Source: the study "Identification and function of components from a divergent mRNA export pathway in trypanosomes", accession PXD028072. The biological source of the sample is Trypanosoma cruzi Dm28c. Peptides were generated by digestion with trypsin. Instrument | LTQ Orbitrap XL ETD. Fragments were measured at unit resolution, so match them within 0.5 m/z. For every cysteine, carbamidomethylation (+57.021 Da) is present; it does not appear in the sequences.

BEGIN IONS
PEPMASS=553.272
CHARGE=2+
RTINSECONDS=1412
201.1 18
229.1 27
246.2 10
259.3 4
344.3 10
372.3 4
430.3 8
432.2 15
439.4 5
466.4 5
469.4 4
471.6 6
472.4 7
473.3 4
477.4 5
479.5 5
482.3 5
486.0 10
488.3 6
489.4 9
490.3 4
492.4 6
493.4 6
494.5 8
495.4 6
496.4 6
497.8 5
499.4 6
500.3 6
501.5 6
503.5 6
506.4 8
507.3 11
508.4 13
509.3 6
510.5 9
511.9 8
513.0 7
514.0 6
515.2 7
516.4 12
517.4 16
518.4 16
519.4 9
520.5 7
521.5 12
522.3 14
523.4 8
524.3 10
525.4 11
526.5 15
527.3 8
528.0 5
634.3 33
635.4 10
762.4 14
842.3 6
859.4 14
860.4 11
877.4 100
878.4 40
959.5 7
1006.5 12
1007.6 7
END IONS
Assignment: VEDQTTGEVK [0.99]
Chemical formula: C45H76N12O20 | Theoretical neutral mass: 1104.5299 Da | Share of listed intensity explained: 47% | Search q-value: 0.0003 | Protein: Peptidase M20/M25/M40 (TCDM_06069, V5BHA2) | Protein positions: 248-257 | Species: Trypanosoma cruzi | Neutral mass: 1104.529 Da | Order not fixed by the main ion series: G7-E8
Peak annotations: 201.1 a2; 229.1 b2; 246.2 y2; 344.3 b3; 432.2 y4; 439.4 y8^2+; 634.3 y6; 635.4 y6 13C; 762.4 y7; 842.3 b8-H2O; 859.4 y8-H2O; 877.4 y8; 878.4 y8 13C; 959.5 b9; 1006.5 y9; 1007.6 y9 13C